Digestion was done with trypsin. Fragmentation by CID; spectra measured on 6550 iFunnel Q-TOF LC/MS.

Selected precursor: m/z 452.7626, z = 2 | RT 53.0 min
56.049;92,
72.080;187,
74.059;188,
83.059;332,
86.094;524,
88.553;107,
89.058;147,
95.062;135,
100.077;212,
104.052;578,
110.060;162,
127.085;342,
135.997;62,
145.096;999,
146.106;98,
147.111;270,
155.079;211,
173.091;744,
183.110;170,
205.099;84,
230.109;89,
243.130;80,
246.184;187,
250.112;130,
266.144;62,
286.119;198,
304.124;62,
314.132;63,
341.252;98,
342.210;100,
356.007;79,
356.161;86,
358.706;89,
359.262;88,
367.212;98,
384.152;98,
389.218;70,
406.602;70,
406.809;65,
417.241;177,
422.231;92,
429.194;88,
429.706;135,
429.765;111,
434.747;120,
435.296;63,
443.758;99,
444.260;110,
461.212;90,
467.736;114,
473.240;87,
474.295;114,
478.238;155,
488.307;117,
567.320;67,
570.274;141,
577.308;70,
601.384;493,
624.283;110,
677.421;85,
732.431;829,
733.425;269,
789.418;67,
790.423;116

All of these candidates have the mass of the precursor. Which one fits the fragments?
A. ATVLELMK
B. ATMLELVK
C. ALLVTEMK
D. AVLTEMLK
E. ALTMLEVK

Answer: B
The b and y ion matches total 4 for A, 8 for B, 2 for C, 2 for D and 4 for E.

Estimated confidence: very high, 99%
Peak labels: 145.096 is a2, 732.431 is y6, 173.091 is b2, 104.052 is Imm-M, 86.094 is Imm-L/I, 601.384 is y5, 147.111 is y1, 155.079 is b2-H2O, 286.119 is b3-H2O, 74.059 is Imm-T, 72.080 is Imm-V, 246.184 is y2, 417.241 is y7 2+, 488.307 is y4, 444.260 is prec-H2O 2+ M+1, 443.758 is prec-H2O 2+, 341.252 is y3-H2O, 359.262 is y3